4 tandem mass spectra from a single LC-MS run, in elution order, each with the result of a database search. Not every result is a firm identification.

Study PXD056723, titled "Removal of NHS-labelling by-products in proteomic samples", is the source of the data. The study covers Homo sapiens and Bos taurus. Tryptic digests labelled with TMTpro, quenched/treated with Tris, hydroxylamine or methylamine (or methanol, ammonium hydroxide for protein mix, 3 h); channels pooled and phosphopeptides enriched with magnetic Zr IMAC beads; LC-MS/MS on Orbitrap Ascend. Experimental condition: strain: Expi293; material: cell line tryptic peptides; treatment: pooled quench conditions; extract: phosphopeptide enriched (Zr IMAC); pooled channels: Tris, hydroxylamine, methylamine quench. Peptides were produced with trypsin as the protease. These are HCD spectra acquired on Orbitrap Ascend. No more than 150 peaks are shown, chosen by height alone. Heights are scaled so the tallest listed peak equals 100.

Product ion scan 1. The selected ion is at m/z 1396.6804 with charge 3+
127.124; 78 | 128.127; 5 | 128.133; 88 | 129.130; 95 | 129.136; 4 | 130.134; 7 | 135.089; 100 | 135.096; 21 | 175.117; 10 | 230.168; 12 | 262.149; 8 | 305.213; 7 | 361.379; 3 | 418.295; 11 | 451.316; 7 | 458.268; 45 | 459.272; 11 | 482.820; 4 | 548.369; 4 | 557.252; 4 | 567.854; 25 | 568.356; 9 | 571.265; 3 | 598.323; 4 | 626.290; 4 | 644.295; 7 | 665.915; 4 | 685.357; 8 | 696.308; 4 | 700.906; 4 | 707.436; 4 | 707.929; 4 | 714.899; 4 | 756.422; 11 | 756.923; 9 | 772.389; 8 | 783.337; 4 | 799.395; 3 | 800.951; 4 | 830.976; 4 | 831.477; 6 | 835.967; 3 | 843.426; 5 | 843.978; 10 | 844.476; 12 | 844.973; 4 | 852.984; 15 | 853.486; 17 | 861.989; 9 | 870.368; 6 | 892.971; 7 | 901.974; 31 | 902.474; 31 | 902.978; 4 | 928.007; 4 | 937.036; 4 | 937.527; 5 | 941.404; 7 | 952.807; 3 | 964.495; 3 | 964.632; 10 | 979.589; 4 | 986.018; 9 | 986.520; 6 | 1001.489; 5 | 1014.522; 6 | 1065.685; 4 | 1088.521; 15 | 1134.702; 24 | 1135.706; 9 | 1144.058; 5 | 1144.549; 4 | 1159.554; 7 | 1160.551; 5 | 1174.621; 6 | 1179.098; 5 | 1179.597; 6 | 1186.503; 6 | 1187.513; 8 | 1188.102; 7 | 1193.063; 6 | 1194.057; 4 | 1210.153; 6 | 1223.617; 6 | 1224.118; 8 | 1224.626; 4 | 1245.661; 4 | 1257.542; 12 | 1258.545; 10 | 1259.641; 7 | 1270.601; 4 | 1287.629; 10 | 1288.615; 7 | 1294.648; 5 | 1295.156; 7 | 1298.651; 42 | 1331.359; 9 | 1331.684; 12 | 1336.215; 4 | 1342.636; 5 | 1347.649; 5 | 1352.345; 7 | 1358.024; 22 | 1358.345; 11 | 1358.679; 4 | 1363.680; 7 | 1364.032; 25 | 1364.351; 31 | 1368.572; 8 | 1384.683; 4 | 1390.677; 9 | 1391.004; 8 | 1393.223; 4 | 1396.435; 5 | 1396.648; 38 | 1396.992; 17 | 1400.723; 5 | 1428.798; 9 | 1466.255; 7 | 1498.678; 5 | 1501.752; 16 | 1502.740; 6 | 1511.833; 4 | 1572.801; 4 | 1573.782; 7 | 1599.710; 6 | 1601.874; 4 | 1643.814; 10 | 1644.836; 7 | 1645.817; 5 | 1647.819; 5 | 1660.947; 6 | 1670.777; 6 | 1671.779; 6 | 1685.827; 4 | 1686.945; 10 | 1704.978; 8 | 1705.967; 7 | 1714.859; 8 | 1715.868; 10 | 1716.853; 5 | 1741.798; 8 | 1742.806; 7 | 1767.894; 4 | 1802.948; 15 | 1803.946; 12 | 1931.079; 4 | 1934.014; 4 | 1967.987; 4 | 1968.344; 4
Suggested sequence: [TMTpro]-INK[TMTpro]TS[Phospho]PVTASDPAGPSYAAATLQASSAASSAS[Phospho]PVSR with an M+1 precursor
Confidence in the match: 0.98
Elemental formula: C160[13C]14H288N44[15N]4O66P2
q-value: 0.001
What each peak is:
- 175.117: y1
- 262.149: y2
- 458.268: y4
- 696.308: y6
- 783.337: y7
- 870.368: y8
- 941.404: y9
- 1186.503: y12
- 1257.542: y13
- 1498.678: y15
- 1599.710: y16
- 1670.777: y17
- 1741.798: y18
- 1193.063: y25^2
- 418.295: b1
- 964.632: b3
- 482.820: b3^2
- 1065.685: b4
- 1428.798: b7
- 714.899: b7^2
- 800.951: b9^2
- 844.476: b10^2
- 1802.948: b11
- 901.974: b11^2
- 986.018: b13^2
- 1014.522: b14^2
- 1188.102: b17^2
- 1223.617: b18^2
- 1294.648: b20^2
- 598.323: y6-H3PO4
- 685.357: y7-H3PO4
- 772.389: y8-H3PO4
- 843.426: y9-H3PO4
- 1001.489: y11-H3PO4
- 1088.521: y12-H3PO4
- 1159.554: y13-H3PO4
- 1287.629: y14-H3PO4
- 1368.572: y14-NH3
- 1400.723: y15-H3PO4
- 1501.752: y16-H3PO4
- 1572.801: y17-H3PO4
- 1643.814: y18-H3PO4
- 1714.859: y19-H3PO4
- 1144.058: y25-H3PO4^2
- 1134.702: b5-H3PO4
- 567.854: b5-H3PO4^2
- 665.915: b7-H3PO4^2
- 1511.833: b8-H2O
- 756.422: b8-H2O^2
- 1704.978: b11-H3PO4
- 852.984: b11-H3PO4^2
- 892.971: b11-H2O^2
- 937.036: b13-H3PO4^2
- 1179.098: b17-H2O^2
- 1174.621: b18-H3PO4^2
- 1210.153: b19-H3PO4^2
- 1245.661: b20-H3PO4^2
- 1393.223: b22-NH3^2
- 1363.680: parent-H3PO4^3
- 1390.677: parent-NH3^3
- 571.265: int(PVTASD)
- 305.213: tag ion
- 127.124: reporter
- 128.127: reporter
- 128.133: reporter
- 129.130: reporter
- 129.136: reporter
- 130.134: reporter
- 459.272: y4 isotope
- 568.356: b5-H3PO4^2 isotope
- 756.923: b8-H2O^2 isotope
- 844.973: b10^2 isotope
- 853.486: b11-H3PO4^2 isotope
- 902.474: b11^2 isotope
- 902.978: b11^2 2nd isotope
- 986.520: b13^2 isotope
- 1135.706: b5-H3PO4 isotope
- 1144.549: y25-H3PO4^2 isotope
- 1160.551: y13-H3PO4 isotope
- 1179.597: b17-H2O^2 isotope
- 1187.513: y12 isotope
- 1224.118: b18^2 isotope
- 1224.626: b18^2 2nd isotope
- 1258.545: y13 isotope
- 1295.156: b20^2 isotope
- 1391.004: parent-NH3^3 isotope
- 1671.779: y17 isotope
- 1715.868: y19-H3PO4 isotope
- 1742.806: y18 isotope
- 1803.946: b11 isotope

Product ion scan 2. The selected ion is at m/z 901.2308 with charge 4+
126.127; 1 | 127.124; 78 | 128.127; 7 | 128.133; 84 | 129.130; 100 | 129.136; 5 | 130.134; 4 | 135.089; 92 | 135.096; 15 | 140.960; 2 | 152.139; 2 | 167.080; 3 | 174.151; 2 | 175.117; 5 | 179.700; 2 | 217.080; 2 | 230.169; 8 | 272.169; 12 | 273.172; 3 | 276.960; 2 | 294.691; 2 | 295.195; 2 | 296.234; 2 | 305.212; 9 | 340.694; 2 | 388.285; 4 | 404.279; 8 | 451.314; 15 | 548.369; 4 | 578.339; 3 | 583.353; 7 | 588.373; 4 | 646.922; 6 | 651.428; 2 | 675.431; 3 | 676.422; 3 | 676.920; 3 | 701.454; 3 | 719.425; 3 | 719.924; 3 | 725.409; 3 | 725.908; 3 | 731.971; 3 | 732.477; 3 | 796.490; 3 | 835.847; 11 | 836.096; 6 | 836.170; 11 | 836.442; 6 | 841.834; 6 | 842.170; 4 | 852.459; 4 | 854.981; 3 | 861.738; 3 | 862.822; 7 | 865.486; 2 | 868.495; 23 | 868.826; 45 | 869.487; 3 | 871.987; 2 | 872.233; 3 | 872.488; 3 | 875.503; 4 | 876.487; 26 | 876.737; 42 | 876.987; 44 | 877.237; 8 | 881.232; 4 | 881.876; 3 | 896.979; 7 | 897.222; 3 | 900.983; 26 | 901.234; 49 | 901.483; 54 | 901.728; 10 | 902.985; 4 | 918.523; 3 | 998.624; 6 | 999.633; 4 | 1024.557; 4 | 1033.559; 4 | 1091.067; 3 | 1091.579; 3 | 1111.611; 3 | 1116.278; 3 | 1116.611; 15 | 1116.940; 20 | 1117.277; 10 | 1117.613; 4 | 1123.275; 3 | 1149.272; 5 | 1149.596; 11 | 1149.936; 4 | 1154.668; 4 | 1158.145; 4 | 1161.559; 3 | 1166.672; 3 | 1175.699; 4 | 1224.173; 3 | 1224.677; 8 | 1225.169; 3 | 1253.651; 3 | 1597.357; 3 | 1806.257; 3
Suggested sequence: [TMTpro]-VK[TMTpro]LTLEGLEEDDDDRVS[Phospho]PTVLHK[TMTpro] with an M+1 precursor
Confidence in the match: 0.98
Elemental formula: C136[13C]21H262N33[15N]6O53P
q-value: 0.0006
What each peak is:
- 451.314: y1
- 588.373: y2
- 294.691: y2^2
- 701.454: y3
- 998.624: y6
- 404.279: b1
- 646.922: b6^2
- 675.431: b7^2
- 731.971: b8^2
- 796.490: b9^2
- 918.523: b11^2
- 1033.559: b13^2
- 1091.067: b14^2
- 719.425: y10-H3PO4^2
- 1024.557: b13-H2O^2
- 876.487: parent-H3PO4^4
- 900.983: parent^4
- 305.212: tag ion
- 126.127: reporter
- 127.124: reporter
- 128.127: reporter
- 128.133: reporter
- 129.130: reporter
- 129.136: reporter
- 130.134: reporter
- 295.195: y2^2 isotope
- 719.924: y10-H3PO4^2 isotope
- 732.477: b8^2 isotope
- 876.737: parent-H3PO4^4 isotope
- 876.987: parent-H3PO4^4 2nd isotope
- 877.237: parent-H3PO4^4 3rd isotope
- 901.234: parent^4 isotope
- 901.483: parent^4 2nd isotope
- 901.728: parent^4 3rd isotope
- 999.633: y6 isotope

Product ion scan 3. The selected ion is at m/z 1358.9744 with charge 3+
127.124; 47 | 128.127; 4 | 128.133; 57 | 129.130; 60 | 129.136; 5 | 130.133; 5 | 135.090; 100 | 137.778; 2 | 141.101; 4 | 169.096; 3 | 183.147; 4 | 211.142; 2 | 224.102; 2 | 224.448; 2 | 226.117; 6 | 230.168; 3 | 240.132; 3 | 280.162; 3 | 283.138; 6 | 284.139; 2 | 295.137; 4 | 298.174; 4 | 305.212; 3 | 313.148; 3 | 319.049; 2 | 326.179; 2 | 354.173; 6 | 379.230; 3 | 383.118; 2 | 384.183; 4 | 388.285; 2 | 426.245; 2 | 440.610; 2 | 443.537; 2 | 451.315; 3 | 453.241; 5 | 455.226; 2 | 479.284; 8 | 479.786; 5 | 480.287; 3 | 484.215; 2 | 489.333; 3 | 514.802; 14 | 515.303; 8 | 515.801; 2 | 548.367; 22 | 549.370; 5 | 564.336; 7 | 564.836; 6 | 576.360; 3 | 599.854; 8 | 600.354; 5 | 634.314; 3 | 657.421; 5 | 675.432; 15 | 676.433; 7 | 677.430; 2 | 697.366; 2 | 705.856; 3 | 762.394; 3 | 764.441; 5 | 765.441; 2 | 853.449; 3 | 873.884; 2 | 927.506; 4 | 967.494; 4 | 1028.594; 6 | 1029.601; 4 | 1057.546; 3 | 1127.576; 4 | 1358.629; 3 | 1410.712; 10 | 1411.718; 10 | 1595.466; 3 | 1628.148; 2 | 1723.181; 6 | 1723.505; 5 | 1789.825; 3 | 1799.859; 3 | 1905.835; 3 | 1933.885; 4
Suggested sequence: [TMTpro]-SEGFELYNNSTQNGS[Phospho]PESPQLPWAEYSEPK[TMTpro] with an M+1 precursor
Confidence in the match: 0.20
Close rivals: [TMTpro]-SEGFELYNNSTQNGSPES[Phospho]PQLPWAEYSEPK[TMTpro] with an M+1 precursor (0.20); [TMTpro]-SEGFELY[Phospho]NNSTQNGSPESPQLPWAEYSEPK[TMTpro] with an M+1 precursor (0.20); [TMTpro]-SEGFELY[Phospho]NNSTQN[Deamidated]GSPESPQLPWAEYSEPK[TMTpro] (0.15)
What each peak is (first sequence):
- 451.315: y1
- 548.367: y2
- 764.441: y4
- 927.506: y5
- 1127.576: y7
- 1410.712: y9
- 705.856: y9^2
- 762.394: y10^2
- 967.494: b6
- 1358.629: parent^3
- 295.137: int(SPQ-H2O)
- 313.148: int(SPQ)
- 484.215: int(PWAE)
- 305.212: tag ion
- 127.124: reporter
- 128.127: reporter
- 128.133: reporter
- 129.130: reporter
- 129.136: reporter
- 130.133: reporter
- 549.370: y2 isotope
- 765.441: y4 isotope
- 1411.718: y9 isotope

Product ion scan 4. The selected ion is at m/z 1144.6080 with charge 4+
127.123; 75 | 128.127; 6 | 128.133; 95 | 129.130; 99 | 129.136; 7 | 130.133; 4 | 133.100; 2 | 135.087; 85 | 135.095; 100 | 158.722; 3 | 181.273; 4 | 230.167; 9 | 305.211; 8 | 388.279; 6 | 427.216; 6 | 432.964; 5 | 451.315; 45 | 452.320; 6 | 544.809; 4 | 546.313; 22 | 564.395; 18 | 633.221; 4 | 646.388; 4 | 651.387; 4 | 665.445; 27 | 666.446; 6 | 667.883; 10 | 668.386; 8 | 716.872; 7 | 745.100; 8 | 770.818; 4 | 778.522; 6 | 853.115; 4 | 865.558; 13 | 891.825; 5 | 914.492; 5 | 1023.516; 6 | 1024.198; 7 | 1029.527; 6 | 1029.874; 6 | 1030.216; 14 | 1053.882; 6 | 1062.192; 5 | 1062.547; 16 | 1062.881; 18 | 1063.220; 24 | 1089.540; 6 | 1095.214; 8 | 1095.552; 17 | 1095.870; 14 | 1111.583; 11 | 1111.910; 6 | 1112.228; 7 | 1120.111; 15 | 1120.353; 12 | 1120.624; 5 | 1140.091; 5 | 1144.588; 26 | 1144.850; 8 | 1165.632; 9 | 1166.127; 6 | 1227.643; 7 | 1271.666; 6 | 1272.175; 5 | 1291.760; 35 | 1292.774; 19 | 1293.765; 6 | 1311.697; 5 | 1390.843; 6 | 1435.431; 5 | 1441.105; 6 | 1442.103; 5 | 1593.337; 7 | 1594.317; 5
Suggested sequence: [TMTpro]-TAS[Phospho]PLPLRPDAPVEK[TMTpro]S[Phospho]PEETATQVPSLESLTLK[TMTpro] with an M+1 precursor
Confidence in the match: 0.80
Close rivals: [TMTpro]-T[Phospho]ASPLPLRPDAPVEK[TMTpro]S[Phospho]PEETATQVPSLESLTLK[TMTpro] with an M+1 precursor (0.05)
What each peak is (first sequence):
- 451.315: y1
- 564.395: y2
- 665.445: y3
- 778.522: y4
- 865.558: y5
- 1291.760: y9
- 646.388: y9^2
- 1390.843: y10
- 716.872: b10^2
- 1062.192: b23^3
- 1095.214: b24^3
- 546.313: b3-H3PO4
- 667.883: b10-H3PO4^2
- 1165.632: b16-H3PO4^2
- 1593.337: b24-H3PO4^2
- 1140.091: parent-NH3^4
- 427.216: int(PSLE)
- 305.211: tag ion
- 127.123: reporter
- 128.127: reporter
- 128.133: reporter
- 129.130: reporter
- 129.136: reporter
- 130.133: reporter
- 452.320: y1 isotope
- 666.446: y3 isotope
- 668.386: b10-H3PO4^2 isotope
- 1095.552: b24^3 isotope
- 1166.127: b16-H3PO4^2 isotope
- 1292.774: y9 isotope